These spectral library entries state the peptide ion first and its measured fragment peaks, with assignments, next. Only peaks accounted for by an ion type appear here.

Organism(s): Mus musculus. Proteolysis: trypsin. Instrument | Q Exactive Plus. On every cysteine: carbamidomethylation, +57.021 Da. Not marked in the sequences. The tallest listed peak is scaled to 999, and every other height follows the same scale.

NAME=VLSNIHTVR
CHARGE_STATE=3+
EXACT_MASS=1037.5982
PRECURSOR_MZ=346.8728
mass/charge  Abund        Annotation
72.081       918          immonium V
74.061       44           immonium T
86.097       999          immonium L/I
87.056       51           immonium N
110.071      93           immonium H
173.128      103          LS-CO internal
175.118      123          y1+
185.164      103          a2+
201.123      34           LS internal
202.082      105          SN internal
247.645      32           y4-H2O++
256.650      57           y4++
313.193      39           y5++
370.216      25           y6++
375.234      102          y3+
405.219      28           y7-NH3++
413.729      87           y7++
494.281      28           y4-H2O+
512.292      182          y4+
625.376      54           y5+
739.414      31           y6+
826.450      32           y7+
//
ID confidence: firm, 99%

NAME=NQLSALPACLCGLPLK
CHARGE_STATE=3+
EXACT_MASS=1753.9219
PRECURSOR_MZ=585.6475
mass/charge  Abund        Annotation
129.101      301          y1-H2O+
130.085      256          y1-NH3+
133.042      258          immonium C(cam)
141.102      103          PA-CO internal
147.113      471          y1+
169.097      95           PA internal
183.149      244          LP-CO internal
211.143      81           LP internal
226.081      126          b2-NH3+
242.148      197          QL internal
243.109      422          b2+
260.197      212          y2+
329.127      205          PAC internal
331.141      79           LCG internal
356.191      279          b3+
357.248      999          y3+
425.212      69           b4-H2O+
496.249      233          b5-H2O+
514.261      98           b5+
527.353      124          y5+
609.333      116          b6-H2O+
610.317      115          b6-NH3+
627.343      256          b6+
687.382      471          y6+
800.468      320          y7+
960.495      329          y8+
1031.534     73           y9+
1128.581     68           y10+
1129.577     85           y10+ isotope
//
ID confidence: firm, 99%